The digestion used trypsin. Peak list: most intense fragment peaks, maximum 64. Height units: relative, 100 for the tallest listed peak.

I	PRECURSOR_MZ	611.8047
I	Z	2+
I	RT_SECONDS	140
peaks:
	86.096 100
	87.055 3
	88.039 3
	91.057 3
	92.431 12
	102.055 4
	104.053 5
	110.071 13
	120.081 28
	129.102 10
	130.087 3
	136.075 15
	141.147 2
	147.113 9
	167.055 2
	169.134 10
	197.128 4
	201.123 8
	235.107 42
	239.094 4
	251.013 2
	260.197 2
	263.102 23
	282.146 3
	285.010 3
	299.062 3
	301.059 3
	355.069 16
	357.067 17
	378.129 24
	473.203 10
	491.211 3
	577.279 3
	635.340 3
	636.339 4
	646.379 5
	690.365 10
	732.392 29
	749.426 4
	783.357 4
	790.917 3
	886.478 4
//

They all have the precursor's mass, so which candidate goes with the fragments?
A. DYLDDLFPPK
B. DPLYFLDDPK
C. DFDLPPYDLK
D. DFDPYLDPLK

DFDLPPYDLK, listed as C. Compare the matched b and y ions: 1 for A, 1 for B, 7 for C and 4 for D.

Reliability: 99%
Peaks accounted for:
- L/I immonium, 86.096
- a_1, 88.039
- F immonium, 120.081
- y_1-18, 129.102
- y_1-17, 130.087
- Y immonium, 136.075
- y_1, 147.113
- a_2, 235.107
- y_2, 260.197
- b_2, 263.102
- b_3, 378.129
- b_4-18, 473.203
- b_4, 491.211
- y_5, 635.340
- y_6, 732.392